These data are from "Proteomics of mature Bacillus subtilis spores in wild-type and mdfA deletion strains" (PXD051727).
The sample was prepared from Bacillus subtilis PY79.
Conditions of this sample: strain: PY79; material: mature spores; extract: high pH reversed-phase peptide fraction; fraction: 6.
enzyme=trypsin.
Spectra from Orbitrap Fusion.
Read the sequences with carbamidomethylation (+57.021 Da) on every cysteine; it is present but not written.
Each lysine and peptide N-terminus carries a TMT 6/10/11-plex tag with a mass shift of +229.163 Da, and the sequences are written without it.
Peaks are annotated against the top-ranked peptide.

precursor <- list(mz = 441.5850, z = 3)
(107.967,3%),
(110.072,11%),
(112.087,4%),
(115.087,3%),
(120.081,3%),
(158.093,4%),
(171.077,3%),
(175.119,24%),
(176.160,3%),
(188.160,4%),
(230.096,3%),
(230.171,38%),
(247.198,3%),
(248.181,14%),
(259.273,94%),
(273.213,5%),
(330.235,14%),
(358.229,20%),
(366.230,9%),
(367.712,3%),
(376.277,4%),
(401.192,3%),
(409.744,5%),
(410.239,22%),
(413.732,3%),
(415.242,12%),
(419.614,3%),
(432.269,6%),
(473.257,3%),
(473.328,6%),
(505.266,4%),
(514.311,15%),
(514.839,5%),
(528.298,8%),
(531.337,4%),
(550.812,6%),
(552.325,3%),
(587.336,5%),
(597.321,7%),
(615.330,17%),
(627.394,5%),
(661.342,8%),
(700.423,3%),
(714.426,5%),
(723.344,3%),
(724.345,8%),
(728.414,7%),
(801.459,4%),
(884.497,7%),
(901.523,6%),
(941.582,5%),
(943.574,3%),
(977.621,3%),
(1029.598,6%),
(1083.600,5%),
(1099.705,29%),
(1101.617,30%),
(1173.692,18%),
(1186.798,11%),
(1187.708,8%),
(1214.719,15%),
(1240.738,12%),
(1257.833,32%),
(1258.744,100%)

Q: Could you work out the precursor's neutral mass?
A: With 1.00728 as the proton mass, (m/z − 1.00728) × 3 = 1321.733 Da.

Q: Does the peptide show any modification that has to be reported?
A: Affirmative: oxidation on M2.

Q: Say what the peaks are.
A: 175.119 y1+ +R, 432.269 y3+ +TR, 531.337 y4+ +V, 366.230 y6++ +SL, 409.744 y7++ +S, 358.229 b1+ +Q, 505.266 b2+ +M(+15.99), 158.093 y1-NH3+, 415.242 y3-NH3+, 514.311 y4-NH3+, 627.394 y5-NH3+, 714.426 y6-NH3+, 801.459 y7-NH3+, 901.523 y8-CH4SO+, 528.298 b3-CH4SO+, 615.330 b4-CH4SO+, 728.414 b5-CH4SO+, 330.235 a1+, 112.087 imm R-NH3, 230.171 tag ion

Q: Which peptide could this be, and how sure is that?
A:
* QM(+15.99)SSLVTRR - 99%

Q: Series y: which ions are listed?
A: y1, y3, y4, y6 and y7.